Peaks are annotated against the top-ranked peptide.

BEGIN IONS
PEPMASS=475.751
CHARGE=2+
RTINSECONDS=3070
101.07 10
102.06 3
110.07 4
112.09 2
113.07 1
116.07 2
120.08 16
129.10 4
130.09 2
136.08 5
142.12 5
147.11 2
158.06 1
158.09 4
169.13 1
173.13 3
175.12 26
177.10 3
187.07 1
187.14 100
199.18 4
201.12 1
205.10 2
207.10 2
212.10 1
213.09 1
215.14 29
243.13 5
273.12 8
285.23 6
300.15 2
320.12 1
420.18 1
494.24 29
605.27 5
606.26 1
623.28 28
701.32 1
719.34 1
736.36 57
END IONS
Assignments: 175.12 y1, 494.24 y4, 623.28 y5, 736.36 y6, 215.14 b2, 158.09 y1-NH3, 273.12 y2-NH3, 420.18 y3-NH3, 605.27 y5-H2O, 719.34 y6-NH3, 187.14 a2, 177.10 int GF-CO, 187.07 int EG, 205.10 int GF, 243.13 int LE, 300.15 int LEG, 320.12 int GFD, 102.06 Imm-E, 112.09 Imm-R-NH3, 120.08 Imm-F
Putative peptide: TLLEGFDR
Confidence in the match: secure
Backbone bonds with an ion: 4 of 7; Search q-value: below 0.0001; Measured neutral mass: 949.487 Da; Order not shown by the fragments: T1-L2, G5-D7

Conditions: Protein digestion was performed with trypsin. Analysis was carried out on Q Exactive.